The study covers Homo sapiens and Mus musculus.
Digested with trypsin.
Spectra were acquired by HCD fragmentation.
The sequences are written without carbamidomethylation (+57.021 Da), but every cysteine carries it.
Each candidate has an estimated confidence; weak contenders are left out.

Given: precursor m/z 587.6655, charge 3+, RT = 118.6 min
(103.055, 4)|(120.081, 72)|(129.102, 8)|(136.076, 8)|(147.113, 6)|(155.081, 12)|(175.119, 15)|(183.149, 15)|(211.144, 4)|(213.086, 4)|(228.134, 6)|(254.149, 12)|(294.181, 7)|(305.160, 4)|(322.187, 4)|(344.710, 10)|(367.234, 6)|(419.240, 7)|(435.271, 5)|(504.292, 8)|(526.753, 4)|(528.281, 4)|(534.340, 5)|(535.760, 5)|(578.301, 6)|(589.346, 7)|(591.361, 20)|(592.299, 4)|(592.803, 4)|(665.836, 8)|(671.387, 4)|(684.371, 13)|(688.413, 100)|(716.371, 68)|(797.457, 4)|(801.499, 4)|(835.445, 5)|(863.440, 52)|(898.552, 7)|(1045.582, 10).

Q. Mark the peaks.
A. 120.08 -> imm F; 155.08 -> PG internal; 175.12 -> y1; 183.15 -> PI-CO internal; 211.14 -> PI internal; 213.09 -> PD internal; 254.15 -> PGV internal; 305.16 -> y2-NH3; 322.19 -> y2; 344.71 -> y6++; 367.23 -> IPGV internal; 435.27 -> y3; 504.29 -> b4; 528.28 -> b9-H2O++; 534.34 -> y4; 591.36 -> y5; 671.39 -> y6-NH3; 688.41 -> y6; 716.37 -> b6; 801.50 -> y7; 835.45 -> a7; 863.44 -> b7; 898.55 -> y8

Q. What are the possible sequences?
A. IRSFPDFPIPGVLFR, probability 99%

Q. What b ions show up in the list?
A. b4, b6 and b7.

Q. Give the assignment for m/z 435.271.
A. That peak, m/z 435.271, is y3: the last 3 residues (LFR), charge 1+.